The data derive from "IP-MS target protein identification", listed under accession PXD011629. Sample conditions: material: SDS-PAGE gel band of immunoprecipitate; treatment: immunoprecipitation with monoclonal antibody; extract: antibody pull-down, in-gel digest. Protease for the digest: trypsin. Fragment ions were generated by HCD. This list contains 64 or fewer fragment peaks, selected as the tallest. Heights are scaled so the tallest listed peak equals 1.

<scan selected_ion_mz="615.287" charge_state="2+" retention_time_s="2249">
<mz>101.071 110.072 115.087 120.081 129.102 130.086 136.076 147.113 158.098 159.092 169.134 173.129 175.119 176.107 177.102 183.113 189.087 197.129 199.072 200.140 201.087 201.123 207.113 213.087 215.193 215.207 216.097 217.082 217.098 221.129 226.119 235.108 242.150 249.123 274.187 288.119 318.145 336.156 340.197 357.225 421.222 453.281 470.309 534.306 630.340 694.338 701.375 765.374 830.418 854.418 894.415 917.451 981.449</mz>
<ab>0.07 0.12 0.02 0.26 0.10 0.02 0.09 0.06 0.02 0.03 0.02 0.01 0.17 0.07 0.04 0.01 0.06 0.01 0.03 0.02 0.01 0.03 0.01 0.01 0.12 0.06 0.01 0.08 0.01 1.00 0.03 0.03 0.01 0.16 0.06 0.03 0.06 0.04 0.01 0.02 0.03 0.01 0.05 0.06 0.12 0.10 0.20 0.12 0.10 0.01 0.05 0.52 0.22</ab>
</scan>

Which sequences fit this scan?
TFSEAC[Carbamidomethyl]LM[Oxidation]VR
Confidence: 99%
Lower-ranked matches: none close

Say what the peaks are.
120.081 (Imm-F); 175.119 (y1); 189.087 (int SE-CO); 199.072 (int SE-H2O); 201.087 (int EA); 207.113 (int FS-CO); 217.082 (int SE); 217.098 (int FS-H2O); 221.129 (a2); 235.108 (int FS); 249.123 (b2); 274.187 (y2); 288.119 (int SEA); 318.145 (b3-H2O); 336.156 (b3); 357.225 (y3-CH4SO); 421.222 (y3); 470.309 (y4-CH4SO); 534.306 (y4); 630.340 (y5-CH4SO); 694.338 (y5); 701.375 (y6-CH4SO); 765.374 (y6); 830.418 (y7-CH4SO); 894.415 (y7); 917.451 (y8-CH4SO); 981.449 (y8)

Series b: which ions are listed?
b2 and b3.

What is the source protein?
Small ribosomal subunit protein mS29 (DAP3, P51398, Homo sapiens), residues 93 to 102.